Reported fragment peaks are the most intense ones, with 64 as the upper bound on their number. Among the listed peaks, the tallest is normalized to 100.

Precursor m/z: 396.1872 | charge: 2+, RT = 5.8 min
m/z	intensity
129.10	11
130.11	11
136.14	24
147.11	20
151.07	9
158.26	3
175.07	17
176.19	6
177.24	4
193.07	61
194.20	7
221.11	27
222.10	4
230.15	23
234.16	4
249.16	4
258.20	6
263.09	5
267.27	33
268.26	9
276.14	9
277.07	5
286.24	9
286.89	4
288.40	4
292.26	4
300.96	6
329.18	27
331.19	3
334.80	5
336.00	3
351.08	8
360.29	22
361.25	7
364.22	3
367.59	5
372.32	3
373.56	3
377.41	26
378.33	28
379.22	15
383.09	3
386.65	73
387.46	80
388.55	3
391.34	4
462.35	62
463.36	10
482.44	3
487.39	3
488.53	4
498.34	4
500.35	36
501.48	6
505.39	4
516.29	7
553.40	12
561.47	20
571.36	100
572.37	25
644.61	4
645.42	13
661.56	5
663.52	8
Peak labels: 147.11 [y1 +K], 276.14 [y2 +E], 500.35 [y4 +SH], 571.36 [y5 +A], 286.24 [y5++], 221.11 [b2 +GY], 292.26 [b3 +A], 516.29 [b5 +SH], 645.42 [b6 +E], 129.10 [y1-H2O], 258.20 [y2-H2O], 498.34 [b5-H2O], 193.07 [a2], 387.46 [precursor-H2O++], 136.14 [Imm-Y], 501.48 [y4 13C], 572.37 [y5 13C]
Best hit: GYASHEK - confident, 99%
Formula: C34H50N10O12
Mass error: -1.4 ppm
Matched intensity: 45%
Cleavages seen: 4 of 6
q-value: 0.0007
Order not shown by the fragments: G1-Y2, S4-H5

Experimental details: Sample origin: Bacteroides thetaiotaomicron. Sample conditions: strain: 3731. The enzyme used for digestion was trypsin. The measurements used LTQ Orbitrap Classic as the mass spectrometer and CID for fragmentation. Fragments were measured at unit resolution, so match them within 0.5 m/z.